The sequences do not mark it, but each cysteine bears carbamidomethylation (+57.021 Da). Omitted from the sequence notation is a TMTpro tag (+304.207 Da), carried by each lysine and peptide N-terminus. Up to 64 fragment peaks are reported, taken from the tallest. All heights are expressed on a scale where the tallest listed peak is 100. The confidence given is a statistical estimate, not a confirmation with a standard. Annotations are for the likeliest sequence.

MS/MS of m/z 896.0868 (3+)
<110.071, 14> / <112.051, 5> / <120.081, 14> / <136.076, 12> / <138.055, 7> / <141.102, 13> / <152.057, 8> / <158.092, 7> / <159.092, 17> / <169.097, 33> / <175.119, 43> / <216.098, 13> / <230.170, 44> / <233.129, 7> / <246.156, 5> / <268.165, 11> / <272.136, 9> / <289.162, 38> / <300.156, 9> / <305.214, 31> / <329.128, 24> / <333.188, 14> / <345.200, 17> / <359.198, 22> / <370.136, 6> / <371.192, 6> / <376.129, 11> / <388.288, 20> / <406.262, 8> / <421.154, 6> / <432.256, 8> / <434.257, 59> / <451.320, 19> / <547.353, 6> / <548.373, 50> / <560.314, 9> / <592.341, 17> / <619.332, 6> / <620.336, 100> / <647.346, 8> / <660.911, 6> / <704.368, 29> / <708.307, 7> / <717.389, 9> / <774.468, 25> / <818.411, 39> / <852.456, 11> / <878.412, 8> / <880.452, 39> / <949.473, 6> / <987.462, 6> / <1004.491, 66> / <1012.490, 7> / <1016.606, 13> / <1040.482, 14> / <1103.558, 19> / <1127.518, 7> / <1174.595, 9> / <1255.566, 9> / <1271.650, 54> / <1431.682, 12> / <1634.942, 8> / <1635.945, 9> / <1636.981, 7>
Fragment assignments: y1 175.119; y2 246.156; y3 333.188; y4 432.256; y6 560.314; y7 647.346; y8 704.368; y9 818.411; y10 1004.491; y11 1103.558; y12 1174.595; y13 1271.650; y14 1431.682; b1 434.257; b2 620.336; b3 717.389; b4 880.452; b5 1040.482; b6 1127.518; b7 1255.566; y1-17 158.092; y10-17 987.462; a1 406.262; a2 592.341; a4 852.456; a5 1012.490; internal PA-28 141.102; internal PA 169.097; internal SQ 216.098; internal PAV 268.165; internal CPA 329.128; internal CSQ 376.129; internal PYC 421.154; Imm-Y 136.076; Imm-W 159.092; whole tag 305.214
Call: EWPYCSQCPAVWNGSGAVSAR 0.99
Modified residues: only the fixed ones | Formula: C111[13C]7H173N31[15N]2O35S2 | Cleavages seen: 19 of 20 | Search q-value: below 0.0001 | From protein: Syntaxin-binding protein 3 (STXBP3, O00186) | Protein positions: 494-514 | Organism: Homo sapiens | Precursor neutral mass: 2685.239 Da

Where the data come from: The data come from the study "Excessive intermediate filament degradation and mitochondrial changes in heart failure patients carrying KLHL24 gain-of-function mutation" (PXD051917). The sample derives from Homo sapiens. The study asks how a gain-of-function mutation in the ubiquitin ligase adaptor KLHL24 causes heart failure. It compares patient-derived induced pluripotent stem cell cardiomyocytes carrying the mutation with gene-repaired isogenic controls by TMT proteomics, and patient left ventricle tissue with control tissue by label-free proteomics. Proteins were cut into peptides with trypsin. MS2 spectra: HCD, acquired on Orbitrap Exploris 480.